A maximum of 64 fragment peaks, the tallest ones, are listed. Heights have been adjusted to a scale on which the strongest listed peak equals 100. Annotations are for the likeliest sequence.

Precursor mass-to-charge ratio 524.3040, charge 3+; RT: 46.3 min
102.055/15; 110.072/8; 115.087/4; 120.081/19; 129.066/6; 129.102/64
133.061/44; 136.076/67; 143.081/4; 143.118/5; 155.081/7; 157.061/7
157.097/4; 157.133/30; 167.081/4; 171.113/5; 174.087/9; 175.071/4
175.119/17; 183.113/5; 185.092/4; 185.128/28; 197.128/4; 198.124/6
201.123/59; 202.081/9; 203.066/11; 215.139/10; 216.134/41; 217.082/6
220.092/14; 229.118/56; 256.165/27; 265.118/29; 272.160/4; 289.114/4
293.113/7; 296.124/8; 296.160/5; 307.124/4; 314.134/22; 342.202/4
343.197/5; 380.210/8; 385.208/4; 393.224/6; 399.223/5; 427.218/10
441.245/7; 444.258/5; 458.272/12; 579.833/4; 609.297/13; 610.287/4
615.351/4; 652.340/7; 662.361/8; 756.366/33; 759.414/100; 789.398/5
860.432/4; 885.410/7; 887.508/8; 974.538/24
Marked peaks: y1 +R 175.119, y4 +PSV 458.272, y6 +GF 662.361, y7 +P 759.414, y7(2+) 380.210, y8 +K 887.508, y8(2+) 444.258, y9 +S 974.538, y11(2+) +AI 579.833, y12(2+) +A 615.351, b2 +VE 229.118, b3 +I 342.202, y4-NH3 441.245, a2 201.123, int. IAA 256.165, int. AIS 272.160, int. AAIS 343.197, int. EIAA 385.208, E immonium 102.055, F immonium 120.081
Hits:
1) VEIAAISKPGFPSVR, 99%
Molecular formula: C72H119N19O20; Matched intensity: 40%; Backbone bonds with an ion: 9 of 14; Order not fixed by the main ion series: V1-E2, A5-I6, G10-F11, P12-V14

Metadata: Organism of origin: Synechococcus elongatus PCC 7942 = FACHB-805. Sample conditions: strain: PCC 7942; material: isolated thylakoid membranes; genotype: wild type; medium: BG11; treatment: growth light (40 µmol photons m-2 s-1); time: 14 days. Cleavage enzyme: trypsin. Source instrument: Q Exactive.